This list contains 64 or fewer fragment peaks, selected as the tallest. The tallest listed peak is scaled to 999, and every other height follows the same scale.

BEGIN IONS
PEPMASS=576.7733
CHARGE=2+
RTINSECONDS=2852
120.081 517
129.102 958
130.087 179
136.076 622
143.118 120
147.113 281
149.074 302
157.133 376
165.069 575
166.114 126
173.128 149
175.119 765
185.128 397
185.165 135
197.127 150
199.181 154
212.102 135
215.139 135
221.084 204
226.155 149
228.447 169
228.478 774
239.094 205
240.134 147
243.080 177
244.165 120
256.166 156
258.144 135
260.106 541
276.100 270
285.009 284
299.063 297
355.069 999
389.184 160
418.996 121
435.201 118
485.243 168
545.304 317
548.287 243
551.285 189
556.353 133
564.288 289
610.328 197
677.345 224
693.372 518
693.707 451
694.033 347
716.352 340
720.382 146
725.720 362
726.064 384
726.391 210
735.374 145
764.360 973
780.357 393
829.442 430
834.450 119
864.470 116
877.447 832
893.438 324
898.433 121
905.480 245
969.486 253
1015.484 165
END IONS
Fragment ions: 764.360 = y6, 877.447 = y7, 175.119 = y1, 276.100 = b2, 548.287 = y4, 389.184 = b3, 212.102 = b2-CH4SO, 435.201 = y3
Call: M(ox)QLSEIMER
Conf.: fairly high, 95%
Alternative assignments: none found
Modifications: oxidation on M1
Error: +0.5 ppm
Matched intensity: 18%
Bond coverage: 5 of 8
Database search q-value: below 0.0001
From protein: Nucleolar protein 14 (NOP14, P78316)
Position in protein: 817-825
Protein's organism: Homo sapiens
Neutral mass: 1151.532 Da
Residues whose order the peaks leave open: M1-Q2, S4-E5, M7-E8

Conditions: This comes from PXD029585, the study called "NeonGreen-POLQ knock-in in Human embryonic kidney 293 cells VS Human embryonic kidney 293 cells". The analysed material came from Homo sapiens. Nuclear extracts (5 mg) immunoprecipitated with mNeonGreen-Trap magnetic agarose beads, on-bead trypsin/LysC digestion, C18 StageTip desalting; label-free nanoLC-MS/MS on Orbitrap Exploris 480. The sample: strain: HEK-293T; material: nuclear extract; extract: mNeonGreen-Trap immunoprecipitation. Proteins were subjected to digestion with trypsin. Spectra were recorded on Orbitrap Exploris 480 using HCD fragmentation.